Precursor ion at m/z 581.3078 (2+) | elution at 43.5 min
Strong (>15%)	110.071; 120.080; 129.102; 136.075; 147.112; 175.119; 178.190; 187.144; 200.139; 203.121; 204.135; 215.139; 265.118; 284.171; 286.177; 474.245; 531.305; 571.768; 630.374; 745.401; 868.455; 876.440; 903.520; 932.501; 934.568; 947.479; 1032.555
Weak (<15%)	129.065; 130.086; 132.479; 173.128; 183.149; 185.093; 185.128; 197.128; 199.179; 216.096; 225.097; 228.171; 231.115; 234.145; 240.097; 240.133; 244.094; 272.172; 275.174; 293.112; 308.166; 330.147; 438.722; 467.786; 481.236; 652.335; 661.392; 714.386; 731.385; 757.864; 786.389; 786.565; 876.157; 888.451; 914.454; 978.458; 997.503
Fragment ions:
ion	m/z
y1	175.12
a2	187.14
b2-H2O	197.13
b2	215.14
y2	272.17
b3	286.18
y7(2+)	438.72
y8(2+)	474.25
y4	531.31
y5	630.37
y6	745.40
y7	876.44
y8	947.48
Proposed peptides:
#1 TLAMDVMKPR (very strong)
PTMs: none
Formula: C49H88N14O14S2
Theoretical neutral mass: 1160.6046 Da
Matched intensity: 37%
Bonds covered: 7 of 9
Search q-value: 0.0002

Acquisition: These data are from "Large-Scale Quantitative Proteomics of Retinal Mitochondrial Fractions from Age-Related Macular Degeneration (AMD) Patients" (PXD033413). The sample analysed here came from Homo sapiens. Proteins were proteolysed with trypsin. Acquisition was done on Orbitrap Fusion Lumos.